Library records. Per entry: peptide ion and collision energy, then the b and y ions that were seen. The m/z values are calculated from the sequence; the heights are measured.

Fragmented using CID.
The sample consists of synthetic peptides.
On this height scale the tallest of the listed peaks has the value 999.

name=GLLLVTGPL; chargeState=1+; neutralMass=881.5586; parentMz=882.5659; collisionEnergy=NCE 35
M/Z,Rel. Int.,assignment
284.197,80,b3
286.176,20,y3
387.224,90,y4
397.281,180,b4
486.292,180,y5
496.349,549,b5
597.397,440,b6
599.376,100,y6
654.419,999,b7
712.460,70,y7
751.471,100,b8

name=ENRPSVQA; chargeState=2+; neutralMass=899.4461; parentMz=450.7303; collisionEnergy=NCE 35
M/Z,Rel. Int.,assignment
218.114,160,y2
317.182,20,y3
342.177,80,b6^2
400.194,100,b3
404.214,30,y4
406.206,999,b7^2
501.267,100,y5
584.279,20,b5
657.368,10,y6
683.347,170,b6
811.406,10,b7

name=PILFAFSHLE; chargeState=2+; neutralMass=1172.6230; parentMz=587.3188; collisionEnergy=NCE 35
M/Z,Rel. Int.,assignment
211.144,250,b2
261.145,80,y2
324.228,240,b3
398.203,90,y3
425.708,50,y7^2
457.250,360,b8^2
471.297,350,b4
482.250,40,y8^2
485.235,260,y4
513.792,430,b9^2
538.792,80,y9^2
542.334,350,b5
632.304,280,y5
689.402,170,b6
703.341,390,y6
776.434,40,b7
850.409,689,y7
913.493,150,b8
963.493,999,y8
1026.577,100,b9
1076.578,50,y9

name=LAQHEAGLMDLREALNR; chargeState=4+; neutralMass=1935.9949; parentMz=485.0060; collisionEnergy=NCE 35
M/Z,Rel. Int.,assignment
185.128,40,b2
290.148,10,b5^2
325.666,30,b6^2
373.198,50,y9^3
402.246,20,y3
410.719,90,b8^2
429.899,10,y11^3
436.259,999,y7^2
450.246,10,b4
476.239,80,b9^2
493.773,110,y8^2
533.753,270,b10^2
542.279,60,y14^3
559.293,440,y9^2
579.289,859,b5
584.965,310,y15^3
602.326,20,y5
608.644,619,y16^3
615.835,50,y10^2
644.346,100,y11^2
650.326,40,b6
679.864,60,y12^2
707.347,60,b7
744.385,30,y13^2
812.915,20,y14^2
820.431,80,b8
881.949,10,b16^2

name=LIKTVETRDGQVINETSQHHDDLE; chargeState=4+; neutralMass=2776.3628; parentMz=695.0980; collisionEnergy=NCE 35
M/Z,Rel. Int.,assignment
227.175,20,b2
261.145,30,y2
355.270,20,b3
442.185,10,y11^3
447.191,10,y7^2
456.318,30,b4
471.293,20,b8^2
479.880,20,y12^3
485.284,20,b13^3
491.198,30,y4
512.902,20,y13^3
523.298,30,b14^3
528.806,200,b9^2
541.231,50,y9^2
555.386,30,b5
557.317,30,b10^2
566.312,60,b15^3
574.596,30,y15^3
599.995,60,b16^3
605.752,50,y10^2
621.346,150,b11^2
628.257,70,y5
629.006,40,b17^3
662.774,210,y11^2
664.972,70,y17^3
670.880,200,b12^2
671.692,260,b18^3
684.429,220,b6
717.378,10,b19^3
719.316,60,y12^2
727.422,60,b13^2
741.668,60,y19^3
763.065,80,b20^3
765.316,90,y6
768.850,70,y13^2
774.691,160,y20^3
784.444,50,b14^2
785.477,70,b7
801.407,70,b21^3
808.374,490,y21^3
832.879,70,y14^2
839.749,599,b22^3
848.965,70,b15^2
851.072,999,y22^3
861.390,180,y15^2
877.444,519,b23^3
888.767,100,y23^3
893.375,30,y7
899.489,20,b16^2
918.903,40,y16^2
941.578,30,b8
943.005,70,b17^2
980.407,60,y8
996.954,10,y17^2
1007.034,10,b18^2
1047.478,20,y18^2
1075.564,20,b19^2
1081.454,40,y9
1113.626,20,b10
1161.533,10,y20^2
1212.057,20,y21^2
1324.540,30,y11

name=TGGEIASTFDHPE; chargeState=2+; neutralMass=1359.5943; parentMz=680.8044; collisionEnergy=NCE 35
M/Z,Rel. Int.,assignment
216.098,20,b3
245.113,40,y2
345.140,160,b4
382.172,40,y3
416.677,20,y7^2
458.225,200,b5
497.199,100,y4
508.738,30,y9^2
529.262,170,b6
558.751,20,b11^2
573.259,20,y10^2
601.770,50,y11^2
607.278,330,b12^2
616.294,110,b7
630.281,40,y12^2
644.267,270,y5
717.341,40,b8
745.315,190,y6
832.347,639,y7
864.410,70,b9
903.384,999,y8
979.437,40,b10
1016.468,300,y9
1116.496,50,b11
1145.511,20,y10
1202.532,20,y11
1213.548,20,b12

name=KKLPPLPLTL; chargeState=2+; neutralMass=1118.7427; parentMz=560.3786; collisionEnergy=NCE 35
M/Z,Rel. Int.,assignment
233.150,150,y2
257.197,60,b2
339.239,20,b6^2
370.281,420,b3
387.765,10,b7^2
443.286,440,y4
444.307,200,b8^2
467.334,70,b4
494.831,779,b9^2
496.331,70,y9^2
653.423,80,y6
677.471,589,b6
750.476,999,y7
774.524,40,b7
863.560,190,y8
887.608,290,b8
988.655,70,b9
991.655,120,y9